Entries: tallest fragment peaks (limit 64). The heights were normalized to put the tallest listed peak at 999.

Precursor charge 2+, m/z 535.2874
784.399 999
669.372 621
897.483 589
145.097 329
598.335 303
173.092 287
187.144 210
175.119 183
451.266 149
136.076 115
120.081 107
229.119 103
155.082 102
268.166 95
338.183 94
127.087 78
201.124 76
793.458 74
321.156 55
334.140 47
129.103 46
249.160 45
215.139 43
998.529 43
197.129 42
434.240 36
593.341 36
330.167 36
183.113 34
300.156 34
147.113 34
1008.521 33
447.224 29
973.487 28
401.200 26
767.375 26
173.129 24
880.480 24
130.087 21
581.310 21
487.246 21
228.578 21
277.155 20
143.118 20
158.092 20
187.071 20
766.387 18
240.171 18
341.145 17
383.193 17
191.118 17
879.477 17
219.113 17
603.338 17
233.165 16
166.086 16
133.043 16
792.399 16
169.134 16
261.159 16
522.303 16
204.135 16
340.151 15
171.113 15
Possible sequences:
#1 ATLN(+0.98)AFLYR, probability 99%
Calculated monoisotopic mass: 1068.5604 Da
Precursor mass error: -0.1 ppm
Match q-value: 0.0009
Neutral mass: 1068.560 Da
Labelled peaks: {"immonium F": 120.081, "immonium Y": 136.076, "a2": 145.097, "b2-H2O": 155.082, "y1-NH3": 158.092, "b2": 173.092, "y1": 175.119, "int(N(+0.98)A)": 187.071, "int(TL-CO)": 187.144, "int(AF-CO)": 191.118, "int(TL-H2O)": 197.129, "int(LN(+0.98)-CO)": 201.124, "int(TL)": 215.139, "int(AF)": 219.113, "int(LN(+0.98))": 229.119, "int(FL-CO)": 233.165, "int(LY-CO)": 249.160, "int(FL)": 261.159, "b3-H2O": 268.166, "int(LY)": 277.155, "int(LN(+0.98)A)": 300.156, "y2-NH3": 321.156, "int(TLN(+0.98))": 330.167, "int(N(+0.98)AF)": 334.140, "y2": 338.183, "b4-H2O": 383.193, "b4": 401.200, "y3-NH3": 434.240, "int(LN(+0.98)AF)": 447.224, "y3": 451.266, "y4-NH3": 581.310, "y4": 598.335, "y5": 669.372, "y6-NH3": 767.375, "y6": 784.399, "y7": 897.483, "y8": 998.529}

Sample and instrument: The sample derives from Homo sapiens. Experimental condition: material: stress granule immunoprecipitate; genotype: FUS P525L; treatment: anti-GFP pull-down (GFP-G3BP1); stress: sodium arsenite 0.5 mM. Digestion enzyme: trypsin. MS2 spectra: HCD, acquired on Orbitrap Exploris 480.